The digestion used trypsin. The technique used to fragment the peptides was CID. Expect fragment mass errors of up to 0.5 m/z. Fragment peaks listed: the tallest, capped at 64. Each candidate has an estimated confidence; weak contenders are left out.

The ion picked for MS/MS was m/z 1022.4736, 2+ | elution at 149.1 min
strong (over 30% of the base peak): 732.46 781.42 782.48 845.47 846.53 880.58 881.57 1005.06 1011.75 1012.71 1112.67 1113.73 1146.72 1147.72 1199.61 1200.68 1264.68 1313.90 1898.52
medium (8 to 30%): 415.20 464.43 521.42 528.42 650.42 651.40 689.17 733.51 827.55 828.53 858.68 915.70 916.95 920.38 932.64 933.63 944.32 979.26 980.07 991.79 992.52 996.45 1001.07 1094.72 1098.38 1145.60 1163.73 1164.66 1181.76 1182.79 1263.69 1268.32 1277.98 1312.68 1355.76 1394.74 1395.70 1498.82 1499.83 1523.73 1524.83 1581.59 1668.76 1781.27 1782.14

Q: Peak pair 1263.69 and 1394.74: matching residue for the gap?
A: Gap 131.05: methionine (M), residue mass 131.04.

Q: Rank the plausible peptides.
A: [+43.0058]-NSSTIDALSTMVMEGSMVK 85% / other 15%

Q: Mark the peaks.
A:
* 464.43 = y4
* 521.42 = y5
* 650.42 = y6
* 781.42 = y7
* 880.58 = y8
* 1011.75 = y9
* 1112.67 = y10
* 1199.61 = y11
* 1312.68 = y12
* 1498.82 = y14
* 944.32 = y18 2+
* 732.46 = b7
* 845.47 = b8
* 932.64 = b9
* 1164.66 = b11
* 1263.69 = b12
* 1394.74 = b13
* 1523.73 = b14
* 1094.72 = y10-H2O
* 1181.76 = y11-H2O
* 415.20 = b4-H2O
* 528.42 = b5-H2O
* 827.55 = b8-H2O
* 828.53 = b8-NH3
* 1146.72 = b11-H2O
* 782.48 = y7 M+1
* 1012.71 = y9 M+1
* 1182.79 = y11-H2O M+1
* 1200.68 = y11 M+1
* 1499.83 = y14 M+1

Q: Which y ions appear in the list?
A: y4, y5, y6, y7, y8, y9, y10, y11, y12, y14 and y18.

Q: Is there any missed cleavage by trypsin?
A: Zero.

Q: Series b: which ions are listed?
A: b7, b8, b9, b11, b12, b13 and b14.

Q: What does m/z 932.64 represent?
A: m/z 932.64: b9, the first 9 residues (NSSTIDALS), charge 1+.